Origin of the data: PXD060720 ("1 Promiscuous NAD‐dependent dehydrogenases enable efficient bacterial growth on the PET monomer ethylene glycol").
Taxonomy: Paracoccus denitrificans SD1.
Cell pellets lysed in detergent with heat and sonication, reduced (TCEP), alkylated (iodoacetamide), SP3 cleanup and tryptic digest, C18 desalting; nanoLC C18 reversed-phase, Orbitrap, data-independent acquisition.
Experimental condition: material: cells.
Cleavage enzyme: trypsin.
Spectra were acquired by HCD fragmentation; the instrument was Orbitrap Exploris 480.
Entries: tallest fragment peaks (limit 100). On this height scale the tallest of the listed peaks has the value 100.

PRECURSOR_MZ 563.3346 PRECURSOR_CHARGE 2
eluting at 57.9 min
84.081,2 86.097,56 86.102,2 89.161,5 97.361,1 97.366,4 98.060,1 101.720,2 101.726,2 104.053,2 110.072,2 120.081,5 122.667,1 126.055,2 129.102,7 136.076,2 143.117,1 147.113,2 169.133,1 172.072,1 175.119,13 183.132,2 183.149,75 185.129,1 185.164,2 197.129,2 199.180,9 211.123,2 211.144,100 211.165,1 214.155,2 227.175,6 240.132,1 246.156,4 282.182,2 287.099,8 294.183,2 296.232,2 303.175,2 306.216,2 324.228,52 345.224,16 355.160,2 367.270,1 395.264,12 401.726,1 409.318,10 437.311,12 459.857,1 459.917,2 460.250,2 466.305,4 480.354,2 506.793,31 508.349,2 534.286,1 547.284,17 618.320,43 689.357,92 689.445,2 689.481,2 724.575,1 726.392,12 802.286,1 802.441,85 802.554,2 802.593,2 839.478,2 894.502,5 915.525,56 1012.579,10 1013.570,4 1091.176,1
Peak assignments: y1 +R at 175.119 | y2 +A at 246.156 | y3 +V at 345.224 | y4 +D at 460.250 | y5 +S at 547.284 | y6 +A at 618.320 | y7 +A at 689.357 | y8 +L at 802.441 | y8++ at 401.726 | y9 +L at 915.525 | y10 +P at 1012.579 | y10++ at 506.793 | b2 +LP at 211.144 | b3 +L at 324.228 | b4 +L at 437.311 | b5 +A at 508.349 | b3-H2O at 306.216 | a2 at 183.149 | a3 at 296.232 | a4 at 409.318 | a5 at 480.354 | internal LA at 185.129 | internal LL-CO at 199.180 | internal LL at 227.175 | internal PLLA at 395.264 | internal PLLAA at 466.305 | L/I immonium at 86.097
Possible sequences:
1. LPLLAASDVAR (prob. 99%)
Modified residues: none
Calculated monoisotopic mass: 1124.6554 Da
Error: -0.6 ppm
Cleavages seen: 10 of 10
Measured neutral mass: 1124.655 Da
Order not shown by the fragments: none